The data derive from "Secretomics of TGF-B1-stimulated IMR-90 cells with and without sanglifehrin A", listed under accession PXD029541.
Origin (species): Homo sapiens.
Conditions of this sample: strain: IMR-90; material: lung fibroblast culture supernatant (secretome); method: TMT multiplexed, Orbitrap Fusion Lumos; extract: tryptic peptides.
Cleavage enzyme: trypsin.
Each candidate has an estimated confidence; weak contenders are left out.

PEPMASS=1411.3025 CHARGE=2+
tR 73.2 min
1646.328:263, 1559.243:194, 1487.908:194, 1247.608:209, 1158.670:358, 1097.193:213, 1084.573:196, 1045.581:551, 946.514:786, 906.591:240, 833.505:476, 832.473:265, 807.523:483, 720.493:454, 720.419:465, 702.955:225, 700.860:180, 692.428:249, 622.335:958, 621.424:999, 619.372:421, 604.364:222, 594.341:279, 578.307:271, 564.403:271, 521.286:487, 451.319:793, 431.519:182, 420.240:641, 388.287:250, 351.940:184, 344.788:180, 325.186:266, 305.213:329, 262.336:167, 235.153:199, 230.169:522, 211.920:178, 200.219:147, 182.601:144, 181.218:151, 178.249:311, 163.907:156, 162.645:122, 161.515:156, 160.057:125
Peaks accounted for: 451.319 is y1, 564.403 is y2, 621.424 is y3, 720.493 is y4, 807.523 is y5, 906.591 is y6, 420.240 is b1, 521.286 is b2, 622.335 is b3, 832.473 is b5, 946.514 is b6, 1045.581 is b7, 1158.670 is b8, 594.341 is a3, 325.186 is internal PLN, 305.213 is whole tag
Peptide call: (tmtpro)-DTTPLNVLC(cam)SP(ox)GIQVVSVGIK(tmtpro) [leaning]